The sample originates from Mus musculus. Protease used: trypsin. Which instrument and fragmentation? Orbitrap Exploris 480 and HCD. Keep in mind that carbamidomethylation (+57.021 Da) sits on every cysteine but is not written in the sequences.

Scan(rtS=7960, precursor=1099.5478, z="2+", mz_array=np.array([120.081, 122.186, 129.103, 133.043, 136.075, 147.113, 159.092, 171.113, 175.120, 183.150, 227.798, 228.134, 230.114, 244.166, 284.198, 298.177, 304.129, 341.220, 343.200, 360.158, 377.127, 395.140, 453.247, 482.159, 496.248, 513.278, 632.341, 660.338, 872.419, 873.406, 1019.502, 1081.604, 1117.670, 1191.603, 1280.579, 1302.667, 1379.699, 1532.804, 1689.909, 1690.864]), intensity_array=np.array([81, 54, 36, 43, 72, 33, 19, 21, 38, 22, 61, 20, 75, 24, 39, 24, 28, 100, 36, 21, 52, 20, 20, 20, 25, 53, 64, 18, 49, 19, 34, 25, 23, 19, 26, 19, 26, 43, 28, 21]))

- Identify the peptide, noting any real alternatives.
  TQLFDTLVNFFPDSMTPPK 0.99

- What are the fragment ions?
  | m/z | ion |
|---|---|
| 120.081 | imm. F |
| 129.103 | y1-H2O |
| 147.113 | y1 |
| 230.114 | b2 |
| 244.166 | y2 |
| 341.220 | y3 |
| 343.200 | b3 |
| 360.158 | int(FPD) |
| 660.338 | y6 |
| 872.419 | y8 |
| 1019.502 | y9 |
| 1280.579 | y11 |